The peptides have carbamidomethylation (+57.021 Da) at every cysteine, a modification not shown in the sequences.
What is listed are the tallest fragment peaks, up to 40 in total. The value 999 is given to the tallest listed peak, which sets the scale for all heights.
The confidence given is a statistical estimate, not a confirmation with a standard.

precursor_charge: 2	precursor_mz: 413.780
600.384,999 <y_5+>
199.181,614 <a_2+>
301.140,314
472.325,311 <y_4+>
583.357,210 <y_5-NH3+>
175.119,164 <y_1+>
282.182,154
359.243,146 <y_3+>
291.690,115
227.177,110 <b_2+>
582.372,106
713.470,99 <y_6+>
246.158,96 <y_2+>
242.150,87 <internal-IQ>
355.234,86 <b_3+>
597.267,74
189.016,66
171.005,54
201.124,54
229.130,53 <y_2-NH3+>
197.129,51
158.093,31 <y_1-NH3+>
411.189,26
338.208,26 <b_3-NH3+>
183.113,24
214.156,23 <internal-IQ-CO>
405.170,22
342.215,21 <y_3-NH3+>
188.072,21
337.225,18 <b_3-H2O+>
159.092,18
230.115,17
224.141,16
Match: LIQLLAR
Match confidence: 99%
Chemical formula: C38H71N11O9
Theoretical neutral mass: 825.5436 Da
Cleavages seen: 6 of 6
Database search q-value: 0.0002
From protein: Recombination protein RecR (recR, Q57FY2)
Organism: Brucella abortus
Observed mass: 825.545 Da

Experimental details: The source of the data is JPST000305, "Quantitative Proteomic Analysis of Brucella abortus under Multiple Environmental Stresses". The sample is from Brucella abortus. Conditions of this sample: strain: 104-M; material: cells. The digest was prepared with trypsin. Recorded on Q Exactive.